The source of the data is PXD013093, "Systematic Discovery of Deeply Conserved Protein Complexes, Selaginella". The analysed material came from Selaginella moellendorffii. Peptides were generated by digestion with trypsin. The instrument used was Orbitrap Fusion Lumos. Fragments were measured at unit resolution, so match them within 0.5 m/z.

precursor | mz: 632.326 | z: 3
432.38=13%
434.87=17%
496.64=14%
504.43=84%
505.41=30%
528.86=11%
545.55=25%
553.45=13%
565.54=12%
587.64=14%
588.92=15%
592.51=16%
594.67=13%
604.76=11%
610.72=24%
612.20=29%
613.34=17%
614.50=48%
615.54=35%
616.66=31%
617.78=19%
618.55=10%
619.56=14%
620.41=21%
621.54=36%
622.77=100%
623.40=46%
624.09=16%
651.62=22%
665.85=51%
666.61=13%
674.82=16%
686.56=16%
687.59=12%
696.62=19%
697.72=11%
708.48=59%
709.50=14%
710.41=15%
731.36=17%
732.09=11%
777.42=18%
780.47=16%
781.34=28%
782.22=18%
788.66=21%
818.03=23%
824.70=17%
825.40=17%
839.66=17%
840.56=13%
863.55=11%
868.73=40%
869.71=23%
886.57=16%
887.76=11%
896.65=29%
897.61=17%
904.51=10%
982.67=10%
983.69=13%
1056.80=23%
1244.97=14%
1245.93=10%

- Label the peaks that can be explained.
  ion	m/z
y4	504.43
b12(2+)	594.67
b13(2+)	622.77
y5	651.62
b7	686.56
b14(2+)	696.62
y6	708.48
y6 isotope	709.50
y7	839.66
b9	886.57
b9 isotope	887.76
y8	896.65
y8 isotope	897.61
b11	1056.80

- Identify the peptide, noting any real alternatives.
  ASDLDIATVLGMGFPPYK
ID confidence: 0.99
Alternative assignments: none